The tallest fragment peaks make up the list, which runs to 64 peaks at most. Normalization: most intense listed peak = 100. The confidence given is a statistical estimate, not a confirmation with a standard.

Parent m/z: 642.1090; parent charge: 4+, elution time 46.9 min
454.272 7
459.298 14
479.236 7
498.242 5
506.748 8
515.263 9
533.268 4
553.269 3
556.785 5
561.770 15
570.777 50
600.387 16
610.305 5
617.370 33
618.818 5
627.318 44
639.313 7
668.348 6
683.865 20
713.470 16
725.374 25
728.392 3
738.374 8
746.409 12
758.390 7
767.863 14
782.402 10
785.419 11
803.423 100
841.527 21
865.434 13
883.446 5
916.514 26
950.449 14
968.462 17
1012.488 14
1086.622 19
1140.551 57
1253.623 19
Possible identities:
1. LGH[Carbamidomethyl]NFVGTEQILLGLIGEGTGIAAK 0.45
2. [Carbamidomethyl]-LGHNFVGTEQILLGLIGEGTGIAAK 0.20
Same sequence; the site is what is uncertain.
Observed mass: 2564.407 Da
Assignments (first sequence): 803.42 -> y9 | 1140.55 -> b10 | 570.78 -> b10^2 | 627.32 -> b11^2 | 617.37 -> y7 | 916.51 -> y10 | 725.37 -> b6 | 683.87 -> b12^2 | 1086.62 -> y12 | 1253.62 -> b11 | 561.77 -> b10-18^2 | 459.30 -> y5 | 1012.49 -> b9 | 865.43 -> b8-18 | 746.41 -> y8 | 785.42 -> y9-18 | 782.40 -> b7 | 506.75 -> b9^2 | 479.24 -> b4 | 883.45 -> b8 | 498.24 -> b9-17^2 | 728.39 -> y8-18

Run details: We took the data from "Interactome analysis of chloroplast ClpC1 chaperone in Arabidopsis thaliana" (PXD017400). The sample under study is from Arabidopsis thaliana. Recorded for this sample: material: rosette leaf, StrepTactin affinity eluate. Digestion enzyme: trypsin. The data come from Q Exactive.